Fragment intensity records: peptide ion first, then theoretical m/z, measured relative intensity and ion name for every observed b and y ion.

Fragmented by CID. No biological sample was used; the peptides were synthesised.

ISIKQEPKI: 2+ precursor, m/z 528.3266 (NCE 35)
1. 201.123, Intensität 10 (b2)
2. 260.197, Intensität 6 (y2)
3. 314.207, Intensität 1 (b3)
4. 350.205, Intensität 1 (b6++)
5. 357.250, Intensität 51 (y3)
6. 371.727, Intensität 3 (y6++)
7. 398.732, Intensität 5 (b7++)
8. 428.269, Intensität 29 (y7++)
9. 442.302, Intensität 3 (b4)
10. 462.779, Intensität 62 (b8++)
11. 471.785, Intensität 100 (y8++)
12. 486.292, Intensität 4 (y4)
13. 570.361, Intensität 6 (b5)
14. 614.351, Intensität 11 (y5)
15. 699.404, Intensität 66 (b6)
16. 742.446, Intensität 20 (y6)
17. 796.456, Intensität 7 (b7)
18. 855.530, Intensität 13 (y7)
19. 924.551, Intensität 5 (b8)
20. 942.562, Intensität 8 (y8)

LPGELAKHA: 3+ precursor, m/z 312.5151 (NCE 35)
1. 90.055, Intensität 1 (y1)
2. 178.108, Intensität 1 (y3++)
3. 211.144, Intensität 2 (b2)
4. 213.627, Intensität 1 (y4++)
5. 227.114, Intensität 1 (y2)
6. 268.166, Intensität 1 (b3)
7. 270.169, Intensität 2 (y5++)
8. 334.690, Intensität 1 (y6++)
9. 355.209, Intensität 1 (y3)
10. 355.216, Intensität 1 (b7++)
11. 363.201, Intensität 14 (y7++)
12. 397.208, Intensität 1 (b4)
13. 411.727, Intensität 100 (y8++)
14. 423.745, Intensität 2 (b8++)
15. 426.246, Intensität 1 (y4)
16. 510.292, Intensität 1 (b5)
17. 539.330, Intensität 1 (y5)
18. 668.373, Intensität 1 (y6)
19. 709.424, Intensität 1 (b7)

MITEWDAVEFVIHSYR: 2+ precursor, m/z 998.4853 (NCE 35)
1. 338.182, Intensität 4 (y2)
2. 346.180, Intensität 2 (b3)
3. 425.214, Intensität 27 (y3)
4. 475.222, Intensität 7 (b4)
5. 562.273, Intensität 66 (y4)
6. 575.306, Intensität 1 (y9++)
7. 610.825, Intensität 3 (y10++)
8. 661.301, Intensität 8 (b5)
9. 668.338, Intensität 2 (y11++)
10. 675.357, Intensität 73 (y5)
11. 761.378, Intensität 25 (y12++)
12. 774.426, Intensität 38 (y6)
13. 776.328, Intensität 13 (b6)
14. 786.382, Intensität 2 (b13++)
15. 825.899, Intensität 15 (y13++)
16. 847.365, Intensität 13 (b7)
17. 876.423, Intensität 73 (y14++)
18. 911.429, Intensität 2 (b15++)
19. 921.494, Intensität 69 (y7)
20. 932.965, Intensität 6 (y15++)
21. 946.434, Intensität 20 (b8)
22. 1050.537, Intensität 100 (y8)
23. 1075.476, Intensität 10 (b9)
24. 1149.605, Intensität 43 (y9)
25. 1220.642, Intensität 57 (y10)
26. 1222.545, Intensität 19 (b10)
27. 1321.613, Intensität 15 (b11)
28. 1335.669, Intensität 58 (y11)
29. 1434.697, Intensität 6 (b12)
30. 1521.749, Intensität 25 (y12)
31. 1571.756, Intensität 22 (b13)
32. 1650.791, Intensität 3 (y13)
33. 1658.788, Intensität 5 (b14)
34. 1751.839, Intensität 6 (y14)
35. 1821.852, Intensität 3 (b15)
36. 1864.923, Intensität 1 (y15)

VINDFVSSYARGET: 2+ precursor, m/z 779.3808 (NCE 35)
1. 213.160, Intensität 1 (b2)
2. 249.108, Intensität 1 (y2)
3. 306.130, Intensität 1 (y3)
4. 327.203, Intensität 2 (b3)
5. 392.185, Intensität 1 (y7++)
6. 442.230, Intensität 5 (b4)
7. 462.231, Intensität 12 (y4)
8. 485.235, Intensität 1 (y9++)
9. 533.268, Intensität 15 (y5)
10. 589.298, Intensität 11 (b5)
11. 616.283, Intensität 1 (y11++)
12. 626.820, Intensität 6 (b11++)
13. 655.330, Intensität 6 (b12++)
14. 673.305, Intensität 7 (y12++)
15. 688.366, Intensität 22 (b6)
16. 696.331, Intensität 13 (y6)
17. 719.852, Intensität 100 (b13++)
18. 729.847, Intensität 2 (y13++)
19. 775.398, Intensität 1 (b7)
20. 783.363, Intensität 5 (y7)
21. 862.430, Intensität 4 (b8)
22. 870.395, Intensität 56 (y8)
23. 969.464, Intensität 24 (y9)
24. 1025.494, Intensität 5 (b9)
25. 1096.531, Intensität 7 (b10)
26. 1116.532, Intensität 7 (y10)
27. 1231.559, Intensität 3 (y11)
28. 1252.632, Intensität 15 (b11)
29. 1309.654, Intensität 3 (b12)
30. 1345.602, Intensität 9 (y12)
31. 1438.696, Intensität 1 (b13)
32. 1458.686, Intensität 1 (y13)

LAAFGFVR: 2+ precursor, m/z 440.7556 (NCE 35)
1. 175.119, Intensität 2 (y1)
2. 185.128, Intensität 35 (b2)
3. 239.642, Intensität 1 (y4++)
4. 256.166, Intensität 18 (b3)
5. 274.187, Intensität 3 (y2)
6. 313.176, Intensität 1 (y5++)
7. 348.695, Intensität 12 (y6++)
8. 384.214, Intensität 1 (y7++)
9. 403.234, Intensität 17 (b4)
10. 421.256, Intensität 7 (y3)
11. 460.255, Intensität 3 (b5)
12. 478.277, Intensität 41 (y4)
13. 607.324, Intensität 2 (b6)
14. 625.346, Intensität 33 (y5)
15. 696.383, Intensität 100 (y6)
16. 706.392, Intensität 3 (b7)
17. 767.420, Intensität 9 (y7)

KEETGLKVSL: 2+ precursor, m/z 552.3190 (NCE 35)
1. 219.134, Intensität 48 (y2)
2. 258.145, Intensität 9 (b2)
3. 273.132, Intensität 1 (b5++)
4. 280.194, Intensität 1 (y5++)
5. 308.705, Intensität 1 (y6++)
6. 318.202, Intensität 11 (y3)
7. 329.674, Intensität 1 (b6++)
8. 359.229, Intensität 2 (y7++)
9. 387.187, Intensität 12 (b3)
10. 393.721, Intensität 2 (b7++)
11. 423.750, Intensität 2 (y8++)
12. 443.256, Intensität 100 (b8++)
13. 446.297, Intensität 34 (y4)
14. 486.772, Intensität 55 (b9++)
15. 488.235, Intensität 8 (b4)
16. 488.271, Intensität 8 (y9++)
17. 545.257, Intensität 1 (b5)
18. 559.381, Intensität 5 (y5)
19. 616.403, Intensität 20 (y6)
20. 658.341, Intensität 74 (b6)
21. 717.451, Intensität 33 (y7)
22. 786.436, Intensität 76 (b7)
23. 846.493, Intensität 44 (y8)
24. 885.504, Intensität 62 (b8)
25. 972.536, Intensität 5 (b9)
26. 975.536, Intensität 67 (y9)

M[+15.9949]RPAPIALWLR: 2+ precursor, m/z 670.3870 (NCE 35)
1. 285.147, Intensität 1 (b5++)
2. 288.203, Intensität 2 (y2)
3. 304.144, Intensität 8 (b2)
4. 329.705, Intensität 1 (y5++)
5. 341.689, Intensität 1 (b6++)
6. 377.207, Intensität 2 (b7++)
7. 386.247, Intensität 1 (y6++)
8. 401.197, Intensität 2 (b3)
9. 433.749, Intensität 3 (b8++)
10. 434.774, Intensität 5 (y7++)
11. 470.292, Intensität 2 (y8++)
12. 472.234, Intensität 3 (b4)
13. 474.282, Intensität 4 (y3)
14. 518.819, Intensität 7 (y9++)
15. 526.789, Intensität 4 (b9++)
16. 569.286, Intensität 2 (b5)
17. 583.331, Intensität 5 (b10++)
18. 587.366, Intensität 4 (y4)
19. 596.869, Intensität 12 (y10++)
20. 658.404, Intensität 7 (y5)
21. 682.370, Intensität 2 (b6)
22. 753.408, Intensität 5 (b7)
23. 771.488, Intensität 1 (y6)
24. 866.492, Intensität 17 (b8)
25. 868.540, Intensität 15 (y7)
26. 939.577, Intensität 4 (y8)
27. 1036.630, Intensität 100 (y9)
28. 1052.571, Intensität 7 (b9)
29. 1165.655, Intensität 11 (b10)
30. 1192.731, Intensität 1 (y10)

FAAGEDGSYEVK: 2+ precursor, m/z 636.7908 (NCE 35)
1. 219.113, Intensität 24 (b2)
2. 246.181, Intensität 11 (y2)
3. 290.150, Intensität 15 (b3)
4. 341.674, Intensität 1 (y6++)
5. 347.171, Intensität 5 (b4)
6. 375.224, Intensität 12 (y3)
7. 399.187, Intensität 2 (y7++)
8. 463.709, Intensität 3 (y8++)
9. 476.214, Intensität 11 (b5)
10. 492.219, Intensität 3 (y9++)
11. 527.738, Intensität 55 (y10++)
12. 538.287, Intensität 10 (y4)
13. 563.257, Intensität 13 (y11++)
14. 591.241, Intensität 20 (b6)
15. 625.319, Intensität 12 (y5)
16. 648.262, Intensität 1 (b7)
17. 682.341, Intensität 34 (y6)
18. 797.368, Intensität 62 (y7)
19. 898.358, Intensität 4 (b9)
20. 926.410, Intensität 23 (y8)
21. 983.432, Intensität 61 (y9)
22. 1027.400, Intensität 16 (b10)
23. 1054.469, Intensität 100 (y10)
24. 1125.506, Intensität 15 (y11)
25. 1126.469, Intensität 23 (b11)

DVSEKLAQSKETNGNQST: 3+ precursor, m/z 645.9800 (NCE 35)
1. 207.098, Intensität 6 (y2)
2. 215.103, Intensität 3 (b2)
3. 280.140, Intensität 1 (b5++)
4. 302.135, Intensität 1 (b3)
5. 335.156, Intensität 3 (y3)
6. 336.682, Intensität 1 (b6++)
7. 372.200, Intensität 1 (b7++)
8. 431.177, Intensität 2 (b4)
9. 436.230, Intensität 1 (b8++)
10. 449.199, Intensität 1 (y4)
11. 479.746, Intensität 2 (b9++)
12. 489.728, Intensität 2 (y9++)
13. 506.221, Intensität 8 (y5)
14. 533.244, Intensität 3 (y10++)
15. 543.793, Intensität 9 (b10++)
16. 559.272, Intensität 2 (b5)
17. 597.273, Intensität 12 (y11++)
18. 608.314, Intensität 8 (b11++)
19. 620.263, Intensität 16 (y6)
20. 658.838, Intensität 13 (b12++)
21. 672.356, Intensität 1 (b6)
22. 689.334, Intensität 2 (y13++)
23. 715.860, Intensität 26 (b13++)
24. 721.311, Intensität 3 (y7)
25. 743.393, Intensität 4 (b7)
26. 744.370, Intensität 8 (b14++)
27. 753.381, Intensität 4 (y14++)
28. 801.392, Intensität 26 (b15++)
29. 817.903, Intensität 1 (y15++)
30. 850.354, Intensität 4 (y8)
31. 861.419, Intensität 40 (y16++)
32. 865.421, Intensität 100 (b16++)
33. 871.452, Intensität 5 (b8)
34. 908.937, Intensität 90 (b17++)
35. 958.484, Intensität 2 (b9)
36. 978.449, Intensität 1 (y9)
37. 1065.481, Intensität 1 (y10)
38. 1086.579, Intensität 1 (b10)
39. 1193.539, Intensität 1 (y11)
40. 1215.622, Intensität 1 (b11)
41. 1264.576, Intensität 1 (y12)

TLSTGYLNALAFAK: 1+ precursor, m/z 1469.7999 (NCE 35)
1. 436.255, Intensität 9 (y4)
2. 460.240, Intensität 1 (b5)
3. 549.340, Intensität 40 (y5)
4. 620.377, Intensität 41 (y6)
5. 623.304, Intensität 4 (b6)
6. 734.420, Intensität 64 (y7)
7. 736.388, Intensität 9 (b7)
8. 847.504, Intensität 43 (y8)
9. 850.430, Intensität 15 (b8)
10. 921.468, Intensität 46 (b9)
11. 1010.567, Intensität 22 (y9)
12. 1034.552, Intensität 27 (b10)
13. 1067.588, Intensität 41 (y10)
14. 1105.589, Intensität 34 (b11)
15. 1168.636, Intensität 45 (y11)
16. 1252.657, Intensität 33 (b12)
17. 1255.668, Intensität 100 (y12)
18. 1323.694, Intensität 34 (b13)
19. 1368.752, Intensität 7 (y13)